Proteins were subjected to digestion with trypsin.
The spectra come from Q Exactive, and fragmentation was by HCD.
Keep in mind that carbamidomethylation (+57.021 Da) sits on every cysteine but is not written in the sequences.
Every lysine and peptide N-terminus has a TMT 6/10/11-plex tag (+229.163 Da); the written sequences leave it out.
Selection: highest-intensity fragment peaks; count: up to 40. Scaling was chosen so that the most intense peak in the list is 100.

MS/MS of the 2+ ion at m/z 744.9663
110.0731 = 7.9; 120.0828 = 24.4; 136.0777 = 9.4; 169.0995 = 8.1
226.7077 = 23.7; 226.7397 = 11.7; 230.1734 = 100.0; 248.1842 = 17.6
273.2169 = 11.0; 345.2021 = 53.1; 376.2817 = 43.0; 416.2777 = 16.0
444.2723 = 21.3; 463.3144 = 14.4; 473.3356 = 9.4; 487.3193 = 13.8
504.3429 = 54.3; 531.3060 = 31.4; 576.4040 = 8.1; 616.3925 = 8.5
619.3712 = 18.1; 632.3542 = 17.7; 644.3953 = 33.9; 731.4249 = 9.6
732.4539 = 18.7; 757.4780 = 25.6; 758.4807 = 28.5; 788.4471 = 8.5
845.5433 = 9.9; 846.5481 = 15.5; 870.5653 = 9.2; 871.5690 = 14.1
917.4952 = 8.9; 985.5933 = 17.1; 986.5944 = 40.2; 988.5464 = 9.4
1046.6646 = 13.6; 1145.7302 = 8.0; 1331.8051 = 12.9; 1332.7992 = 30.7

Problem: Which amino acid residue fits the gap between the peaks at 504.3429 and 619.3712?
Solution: The difference is 115.0283, which corresponds to aspartate (D), residue mass 115.0269.

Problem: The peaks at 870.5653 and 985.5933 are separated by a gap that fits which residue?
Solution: The step is 115.0280; aspartate (D) has residue mass 115.0269 and matches it.

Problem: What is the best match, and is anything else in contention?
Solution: DVSLLLDQK
ID confidence: confident, 99%

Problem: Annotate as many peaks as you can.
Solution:
* 230.17 = tag ion
* 345.20 = b_1
* 376.28 = y_1
* 416.28 = a_2
* 444.27 = b_2
* 487.32 = y_2-17
* 504.34 = y_2
* 531.31 = b_3
* 616.39 = a_4
* 619.37 = y_3
* 644.40 = b_4
* 732.45 = y_4
* 757.48 = b_5
* 845.54 = y_5
* 870.57 = b_6
* 985.59 = b_7

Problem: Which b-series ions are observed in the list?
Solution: b1, b2, b3, b4, b5, b6 and b7.

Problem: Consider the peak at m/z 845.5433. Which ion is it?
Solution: The peak at m/z 845.5433 comes from y_5, that is, the last 5 residues (LLDQK), charge 1+.

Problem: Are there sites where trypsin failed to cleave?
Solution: No.